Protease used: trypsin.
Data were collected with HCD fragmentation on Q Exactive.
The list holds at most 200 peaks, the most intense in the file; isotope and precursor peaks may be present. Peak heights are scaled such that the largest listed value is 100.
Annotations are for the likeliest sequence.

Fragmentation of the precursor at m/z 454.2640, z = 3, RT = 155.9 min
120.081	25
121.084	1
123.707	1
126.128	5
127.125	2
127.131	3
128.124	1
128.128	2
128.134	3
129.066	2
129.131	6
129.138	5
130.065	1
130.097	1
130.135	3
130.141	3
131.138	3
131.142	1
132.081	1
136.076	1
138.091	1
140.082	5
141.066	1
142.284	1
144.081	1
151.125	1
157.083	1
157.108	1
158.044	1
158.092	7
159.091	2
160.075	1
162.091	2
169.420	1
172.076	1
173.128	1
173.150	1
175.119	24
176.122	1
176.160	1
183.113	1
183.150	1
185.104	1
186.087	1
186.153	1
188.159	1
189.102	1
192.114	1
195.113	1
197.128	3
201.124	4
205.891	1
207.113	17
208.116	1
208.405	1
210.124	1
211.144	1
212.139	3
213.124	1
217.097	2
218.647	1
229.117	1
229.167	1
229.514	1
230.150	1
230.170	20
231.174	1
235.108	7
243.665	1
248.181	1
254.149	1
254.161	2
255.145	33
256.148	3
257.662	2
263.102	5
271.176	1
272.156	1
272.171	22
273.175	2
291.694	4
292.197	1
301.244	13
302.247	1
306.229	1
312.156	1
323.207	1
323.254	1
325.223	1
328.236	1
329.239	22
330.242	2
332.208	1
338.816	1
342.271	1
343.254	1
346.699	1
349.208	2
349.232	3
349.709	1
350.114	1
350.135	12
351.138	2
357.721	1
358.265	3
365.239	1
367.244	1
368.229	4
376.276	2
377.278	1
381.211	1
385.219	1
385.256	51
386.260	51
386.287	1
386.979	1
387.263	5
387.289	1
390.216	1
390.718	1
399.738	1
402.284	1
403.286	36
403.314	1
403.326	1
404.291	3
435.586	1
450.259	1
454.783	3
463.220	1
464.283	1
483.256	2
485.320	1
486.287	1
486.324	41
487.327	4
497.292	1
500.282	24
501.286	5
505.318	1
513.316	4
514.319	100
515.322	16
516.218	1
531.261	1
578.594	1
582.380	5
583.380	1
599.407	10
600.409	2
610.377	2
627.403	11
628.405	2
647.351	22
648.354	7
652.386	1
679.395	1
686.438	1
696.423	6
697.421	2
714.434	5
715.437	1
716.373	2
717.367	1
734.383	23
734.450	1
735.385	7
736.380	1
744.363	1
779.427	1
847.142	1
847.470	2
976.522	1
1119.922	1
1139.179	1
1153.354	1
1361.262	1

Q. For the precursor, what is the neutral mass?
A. 1359.770 Da, calculated as (m/z − 1.00728) × 3.

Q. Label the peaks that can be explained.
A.
514.319 → b3
385.256 → y3
386.260 → b2
486.324 → a3
255.145 → y2-NH3
120.081 → imm F
500.282 → y4
175.119 → y1
734.383 → y6
272.171 → y2
329.239 → b1
647.351 → y5
230.170 → whole tag
207.113 → internal-SF-CO
515.322 → b3 M+1
301.244 → a1
350.135 → internal-SFD
627.403 → b4
599.407 → a4
648.354 → y5 M+1
735.385 → y6 M+1
235.108 → internal-SF
158.092 → y1-NH3
129.131 → reporter
696.423 → b5-H2O
263.102 → internal-FD
501.286 → y4 M+1
714.434 → b5
129.138 → reporter
387.263 → b2 M+1
126.128 → reporter
368.229 → y3-NH3
487.327 → a3 M+1
201.124 → internal-IS
127.131 → reporter
131.138 → reporter
358.265 → a2
130.141 → reporter
130.135 → reporter
128.134 → reporter
256.148 → y2-NH3 M+1
128.128 → reporter
127.125 → reporter
254.161 → y2-H2O
483.256 → y4-NH3
716.373 → y6-H2O
217.097 → internal-SF-H2O
600.409 → a4 M+1
697.421 → b5-H2O M+1
351.138 → internal-SFD M+1
628.405 → b4 M+1
847.470 → y7
273.175 → y2 M+1
610.377 → b4-NH3
330.242 → b1 M+1
367.244 → y3-H2O
686.438 → a5
186.087 → internal-GQ
497.292 → b3-NH3
463.220 → internal-ISFD
176.122 → y1 M+1
302.247 → a1 M+1
208.116 → internal-SF-CO M+1
231.174 → whole tag M+1
121.084 → imm F M+1
157.108 → y1-H2O
976.522 → b7
173.128 → internal-IS-CO
715.437 → b5 M+1
183.113 → internal-IS-H2O
211.144 → internal-LP
183.150 → internal-LP-CO
131.142 → reporter
229.117 → internal-DL
128.124 → reporter

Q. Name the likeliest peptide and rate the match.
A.
  (tmt)-VGQISFDLPR, 99%

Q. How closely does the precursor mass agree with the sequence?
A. Against the calculated m/z of 454.2644, the error is -0.9 ppm.

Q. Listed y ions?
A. y1, y2, y3, y4, y5, y6 and y7.

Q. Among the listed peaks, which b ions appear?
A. b1, b2, b3, b4, b5 and b7.

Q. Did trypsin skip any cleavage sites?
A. Zero missed sites.